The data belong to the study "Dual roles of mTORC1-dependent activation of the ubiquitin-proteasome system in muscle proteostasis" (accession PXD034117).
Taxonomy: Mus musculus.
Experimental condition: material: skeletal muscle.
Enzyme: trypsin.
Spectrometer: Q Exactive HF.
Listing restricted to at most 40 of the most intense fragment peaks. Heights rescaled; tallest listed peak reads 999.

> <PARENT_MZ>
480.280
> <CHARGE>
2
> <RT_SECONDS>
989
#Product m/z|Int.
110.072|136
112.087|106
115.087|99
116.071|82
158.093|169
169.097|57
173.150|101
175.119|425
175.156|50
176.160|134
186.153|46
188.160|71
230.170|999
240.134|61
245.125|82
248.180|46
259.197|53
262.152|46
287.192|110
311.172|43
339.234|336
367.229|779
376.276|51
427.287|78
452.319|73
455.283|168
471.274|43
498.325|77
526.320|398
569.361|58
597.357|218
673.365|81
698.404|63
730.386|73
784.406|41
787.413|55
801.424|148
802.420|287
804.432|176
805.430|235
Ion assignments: 175.119 y1 | 262.152 y2 | 673.365 y7 | 287.192 b1 | 455.283 b3 | 526.320 b4 | 597.357 b5 | 698.404 b6 | 158.093 y1-NH3 | 245.125 y2-NH3 | 259.197 a1 | 427.287 a3 | 498.325 a4 | 569.361 a5 | 471.274 prec-H2O++ | 240.134 int PAA | 311.172 int PAAA | 112.087 imm R-NH3 | 230.170 tag ion
Best hit: [TMT6plex]-GPAAATSR
Chance of being right: 0.99
PTMs: a TMT 6/10/11-plex tag on the N-terminus
Chemical formula: C37[13C]4H71N12[15N]O13
Share of listed intensity explained: 52%
Bonds covered: 6 of 7
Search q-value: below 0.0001
Species: Mus musculus
Neutral mass: 958.545 Da
Order not fixed by the main ion series: P2-A3